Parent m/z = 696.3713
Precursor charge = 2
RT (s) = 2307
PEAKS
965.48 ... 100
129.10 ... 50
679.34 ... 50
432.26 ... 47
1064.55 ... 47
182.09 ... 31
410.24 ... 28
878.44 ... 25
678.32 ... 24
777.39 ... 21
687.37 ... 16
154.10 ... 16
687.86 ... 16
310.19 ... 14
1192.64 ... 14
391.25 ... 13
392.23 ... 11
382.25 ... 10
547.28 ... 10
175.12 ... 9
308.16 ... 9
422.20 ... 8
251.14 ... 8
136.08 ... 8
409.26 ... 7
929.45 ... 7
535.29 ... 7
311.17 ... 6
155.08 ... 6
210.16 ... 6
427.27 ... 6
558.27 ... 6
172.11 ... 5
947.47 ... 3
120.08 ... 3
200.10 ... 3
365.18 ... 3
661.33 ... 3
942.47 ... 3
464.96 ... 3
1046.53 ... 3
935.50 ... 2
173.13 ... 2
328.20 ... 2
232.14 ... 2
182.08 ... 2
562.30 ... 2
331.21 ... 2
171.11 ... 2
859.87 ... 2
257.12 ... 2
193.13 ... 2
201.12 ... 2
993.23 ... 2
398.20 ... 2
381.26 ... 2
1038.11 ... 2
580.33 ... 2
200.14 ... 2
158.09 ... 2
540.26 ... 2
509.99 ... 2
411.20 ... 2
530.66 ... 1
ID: QAKVSTVMDTVGR
Confidence in the match: confident
Close rivals: none found
Modifications: none; Chemical formula: C57H102N18O20S; Monoisotopic mass: 1390.7238 Da; Precursor mass error: +3.0 ppm; Bond coverage: 11 of 12; Species: Homo sapiens
Explained peaks: y_9 965.48; y_4 432.26; y_10 1064.55; b_2-H2O 182.09; b_4-NH3 410.24; y_8 878.44; y_6 678.32; y_7 777.39; prec-H2O++ 687.37; prec-NH3++ 687.86; b_3-H2O 310.19; y_11 1192.64; y_5 547.28; y_1 175.12; b_4-H2O 409.26; b_3-NH3 311.17; b_4 427.27; a_2 172.11; y_9-H2O 947.47; b_2 200.10; b_9-H2O 942.47; y_10-H2O 1046.53; internal TV-CO 173.13; b_3 328.20; y_2 232.14; y_3 331.21; internal TV 201.12; internal AK 200.14; y_1-NH3 158.09

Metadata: Sample origin: Homo sapiens. enzyme=trypsin. Fragmentation | HCD.